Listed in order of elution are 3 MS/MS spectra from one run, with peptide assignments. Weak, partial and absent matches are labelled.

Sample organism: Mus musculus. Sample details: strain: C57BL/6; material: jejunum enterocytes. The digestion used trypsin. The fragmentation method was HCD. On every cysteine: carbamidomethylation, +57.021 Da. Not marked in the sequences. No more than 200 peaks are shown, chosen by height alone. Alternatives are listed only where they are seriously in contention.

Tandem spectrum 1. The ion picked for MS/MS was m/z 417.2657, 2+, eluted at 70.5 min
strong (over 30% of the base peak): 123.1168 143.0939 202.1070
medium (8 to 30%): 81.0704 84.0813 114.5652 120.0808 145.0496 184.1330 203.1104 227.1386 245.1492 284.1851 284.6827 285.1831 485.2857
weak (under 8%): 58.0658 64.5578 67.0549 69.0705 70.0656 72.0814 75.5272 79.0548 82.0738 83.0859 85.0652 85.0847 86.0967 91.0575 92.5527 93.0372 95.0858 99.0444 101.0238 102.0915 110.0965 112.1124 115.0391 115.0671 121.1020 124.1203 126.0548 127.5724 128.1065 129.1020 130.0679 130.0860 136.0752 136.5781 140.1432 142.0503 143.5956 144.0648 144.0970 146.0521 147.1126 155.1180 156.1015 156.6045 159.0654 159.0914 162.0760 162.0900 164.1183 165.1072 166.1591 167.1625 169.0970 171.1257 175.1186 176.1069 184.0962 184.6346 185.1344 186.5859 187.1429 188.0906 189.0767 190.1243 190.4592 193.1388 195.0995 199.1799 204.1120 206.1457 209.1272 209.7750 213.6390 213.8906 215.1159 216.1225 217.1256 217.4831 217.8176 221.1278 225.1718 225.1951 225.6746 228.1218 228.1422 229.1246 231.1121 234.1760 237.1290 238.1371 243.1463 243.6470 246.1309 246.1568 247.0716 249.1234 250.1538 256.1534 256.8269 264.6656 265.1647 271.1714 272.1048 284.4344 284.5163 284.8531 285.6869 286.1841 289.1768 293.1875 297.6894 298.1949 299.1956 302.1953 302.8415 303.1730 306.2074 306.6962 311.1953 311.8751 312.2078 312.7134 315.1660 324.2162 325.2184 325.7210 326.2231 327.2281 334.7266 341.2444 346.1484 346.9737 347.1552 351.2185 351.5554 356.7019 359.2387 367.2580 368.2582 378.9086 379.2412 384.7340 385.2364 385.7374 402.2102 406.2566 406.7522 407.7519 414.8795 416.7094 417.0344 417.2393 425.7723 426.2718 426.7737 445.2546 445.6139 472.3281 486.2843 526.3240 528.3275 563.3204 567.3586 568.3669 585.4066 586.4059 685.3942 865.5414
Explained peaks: 86.0967: imm. L/I | 120.0808: imm. F | 175.1186: y1 | 221.1278: a2 | 231.1121: b2-H2O | 249.1234: b2 | 334.7266: y6-H2O++ | 359.2387: y3 | 472.3281: y4 | 585.4066: y5 | 586.4059: y5 isotope
Peptide call: FTLLALR (tentative)

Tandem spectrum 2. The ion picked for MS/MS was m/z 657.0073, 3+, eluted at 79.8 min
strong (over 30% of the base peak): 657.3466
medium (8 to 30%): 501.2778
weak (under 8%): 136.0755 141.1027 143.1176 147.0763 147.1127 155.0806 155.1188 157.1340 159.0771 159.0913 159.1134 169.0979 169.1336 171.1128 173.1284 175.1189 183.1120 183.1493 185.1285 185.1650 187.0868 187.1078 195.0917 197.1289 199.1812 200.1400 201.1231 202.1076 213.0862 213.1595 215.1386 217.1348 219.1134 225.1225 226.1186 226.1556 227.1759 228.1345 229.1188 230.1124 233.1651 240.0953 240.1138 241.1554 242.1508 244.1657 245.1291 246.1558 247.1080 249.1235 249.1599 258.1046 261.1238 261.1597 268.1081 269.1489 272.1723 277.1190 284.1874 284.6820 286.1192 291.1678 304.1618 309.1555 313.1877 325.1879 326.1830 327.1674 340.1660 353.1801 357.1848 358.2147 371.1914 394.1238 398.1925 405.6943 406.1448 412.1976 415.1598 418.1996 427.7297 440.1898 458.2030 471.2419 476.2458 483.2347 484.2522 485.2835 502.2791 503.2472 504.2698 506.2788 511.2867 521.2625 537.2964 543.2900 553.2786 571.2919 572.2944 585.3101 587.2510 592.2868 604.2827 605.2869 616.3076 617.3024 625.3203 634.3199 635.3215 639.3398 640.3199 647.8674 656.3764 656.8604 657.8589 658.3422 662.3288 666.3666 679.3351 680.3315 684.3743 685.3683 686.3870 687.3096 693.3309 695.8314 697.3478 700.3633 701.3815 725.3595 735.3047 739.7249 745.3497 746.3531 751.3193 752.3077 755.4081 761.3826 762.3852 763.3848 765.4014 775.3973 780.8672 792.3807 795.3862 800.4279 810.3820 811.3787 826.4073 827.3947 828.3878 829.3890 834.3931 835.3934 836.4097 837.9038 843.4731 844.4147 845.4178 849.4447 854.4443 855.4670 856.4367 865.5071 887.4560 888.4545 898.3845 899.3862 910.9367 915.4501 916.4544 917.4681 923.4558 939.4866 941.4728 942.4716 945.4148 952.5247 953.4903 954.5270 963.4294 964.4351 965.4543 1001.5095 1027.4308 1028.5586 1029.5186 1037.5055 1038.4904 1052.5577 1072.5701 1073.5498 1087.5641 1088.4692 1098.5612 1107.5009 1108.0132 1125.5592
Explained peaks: 175.1189: y1 | 226.1186: PAG internal | 230.1124: a2 | 240.0953: b2-H2O | 258.1046: b2 | 309.1555: PQT-H2O internal | 327.1674: PQT internal | 353.1801: b3-H2O | 358.2147: MLL internal | 371.1914: b3 | 458.2030: PAGTM internal | 484.2522: y4-NH3 | 501.2778: y4 | 502.2791: y4 isotope | 521.2625: b5-H2O | 571.2919: PAGTML internal | 572.2944: PAGTML internal isotope | 616.3076: y5 | 679.3351: b7-H2O | 697.3478: b7 | 745.3497: y6 | 746.3531: y6 isotope | 810.3820: b8-H2O | 811.3787: b8-H2O isotope | 826.4073: y7-H2O | 827.3947: y7-NH3 | 828.3878: b8 | 829.3890: b8 isotope | 844.4147: y7 | 845.4178: y7 isotope | 915.4501: y8 | 916.4544: y8 isotope | 923.4558: b9-H2O | 941.4728: b9 | 942.4716: b9 isotope
Peptide call: EQIPAGTMLLAVEDPQTR (firm)
Formula: C84H141N23O29S | Precursor error: +0.7 ppm | From protein: L-fucose kinase (Fcsk, Q7TMC8)

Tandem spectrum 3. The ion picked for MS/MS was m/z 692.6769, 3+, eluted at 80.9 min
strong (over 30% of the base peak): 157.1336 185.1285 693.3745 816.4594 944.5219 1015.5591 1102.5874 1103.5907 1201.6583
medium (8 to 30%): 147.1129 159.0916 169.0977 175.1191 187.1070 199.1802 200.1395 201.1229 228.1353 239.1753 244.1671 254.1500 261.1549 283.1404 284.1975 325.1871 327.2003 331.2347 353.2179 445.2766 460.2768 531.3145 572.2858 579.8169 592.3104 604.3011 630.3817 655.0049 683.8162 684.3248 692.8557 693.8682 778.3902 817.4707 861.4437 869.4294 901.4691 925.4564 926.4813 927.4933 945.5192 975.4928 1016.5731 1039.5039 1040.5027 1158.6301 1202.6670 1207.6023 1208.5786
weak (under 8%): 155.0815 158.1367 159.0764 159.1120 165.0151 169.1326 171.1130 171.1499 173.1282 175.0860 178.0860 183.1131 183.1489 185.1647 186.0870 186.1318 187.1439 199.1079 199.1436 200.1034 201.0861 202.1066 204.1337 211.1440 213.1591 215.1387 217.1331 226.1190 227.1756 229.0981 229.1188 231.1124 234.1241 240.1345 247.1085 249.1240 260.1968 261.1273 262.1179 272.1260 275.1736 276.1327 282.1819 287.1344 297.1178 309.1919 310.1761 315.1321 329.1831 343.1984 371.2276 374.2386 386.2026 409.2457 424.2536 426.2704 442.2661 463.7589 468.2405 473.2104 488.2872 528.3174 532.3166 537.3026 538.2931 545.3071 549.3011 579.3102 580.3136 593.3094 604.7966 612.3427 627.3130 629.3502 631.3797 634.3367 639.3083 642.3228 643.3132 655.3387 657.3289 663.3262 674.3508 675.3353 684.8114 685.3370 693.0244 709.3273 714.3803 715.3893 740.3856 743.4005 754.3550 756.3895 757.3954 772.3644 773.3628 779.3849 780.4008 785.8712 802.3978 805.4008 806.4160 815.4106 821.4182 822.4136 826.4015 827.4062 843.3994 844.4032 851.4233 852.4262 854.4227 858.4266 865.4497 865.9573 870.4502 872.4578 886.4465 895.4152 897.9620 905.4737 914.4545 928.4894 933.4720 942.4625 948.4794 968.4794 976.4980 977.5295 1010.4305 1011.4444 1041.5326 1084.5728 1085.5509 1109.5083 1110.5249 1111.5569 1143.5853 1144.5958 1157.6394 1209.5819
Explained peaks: 147.1129: y1 | 159.0916: imm. W | 187.1070: y2-NH3 | 200.1395: a2 | 204.1337: y2 | 228.1353: b2 | 261.1549: y3 | 309.1919: b3-H2O | 310.1761: b3-NH3 | 327.2003: b3 | 374.2386: y4 | 409.2457: b4-NH3 | 426.2704: b4 | 445.2766: y5 | 537.3026: b5-H2O | 538.2931: b5-NH3 | 592.3104: y6 | 593.3094: y6 isotope | 604.3011: y11++ | 612.3427: b6 | 740.3856: b7 | 778.3902: y7 | 851.4233: b8-H2O | 852.4262: b8-H2O isotope | 869.4294: b8 | 925.4564: y8 | 948.4794: b9-H2O | 1039.5039: y9 | 1040.5027: y9 isotope | 1110.5249: y10 | 1143.5853: y11-CH4SO | 1144.5958: y11-CH4SO isotope | 1207.6023: y11
Peptide call: QVVVEGQEPANFWM[Oxidation]ALGGK (firm)
Formula: C93H142N24O28S | Precursor error: -2.8 ppm | From protein: Villin-1 (Vil1, Q62468)
Likely interfering peptide: ALVSAQWVAEALK/2 at m/z 693.39, with 185.1285: b2 | 260.1968: y2 | 284.1975: b3 | 331.2347: y3 | 371.2276: b4 | 442.2661: b5 | 460.2768: y4 | 531.3145: y5 | 630.3817: y6 | 816.4594: y7 | 944.5219: y8 | 1015.5591: y9 | 1102.5874: y10 | 1201.6583: y11